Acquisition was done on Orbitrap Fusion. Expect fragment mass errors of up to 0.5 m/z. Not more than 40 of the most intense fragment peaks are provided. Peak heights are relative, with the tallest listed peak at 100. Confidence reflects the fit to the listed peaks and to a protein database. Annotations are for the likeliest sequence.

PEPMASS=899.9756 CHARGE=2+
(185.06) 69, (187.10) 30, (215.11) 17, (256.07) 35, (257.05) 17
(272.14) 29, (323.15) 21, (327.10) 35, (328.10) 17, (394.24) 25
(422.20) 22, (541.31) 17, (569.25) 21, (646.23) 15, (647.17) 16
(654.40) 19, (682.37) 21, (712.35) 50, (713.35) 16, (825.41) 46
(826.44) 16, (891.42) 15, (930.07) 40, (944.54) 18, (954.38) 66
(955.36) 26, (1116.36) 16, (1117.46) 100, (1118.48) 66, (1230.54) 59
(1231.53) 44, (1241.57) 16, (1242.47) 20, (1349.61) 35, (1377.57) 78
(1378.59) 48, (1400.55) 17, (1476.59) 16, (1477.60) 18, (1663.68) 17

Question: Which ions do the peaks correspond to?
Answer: 185.06 is y(1), 712.35 is y(7), 825.41 is y(8), 954.38 is y(9), 1117.46 is y(10), 1230.54 is y(11), 1377.57 is y(12), 1476.59 is y(13), 323.15 is b(3), 422.20 is b(4), 569.25 is b(5), 682.37 is b(6), 394.24 is a(4), 541.31 is a(5), 654.40 is a(6), 713.35 is y(7) iso1, 826.44 is y(8) iso1, 955.36 is y(9) iso1, 1118.48 is y(10) iso1, 1231.53 is y(11) iso1, 1378.59 is y(12) iso1, 1477.60 is y(13) iso1

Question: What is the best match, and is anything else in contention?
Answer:
1. K(+8.01)GEVFLYEIGGNIGER(+10.01) (near certain, 99%)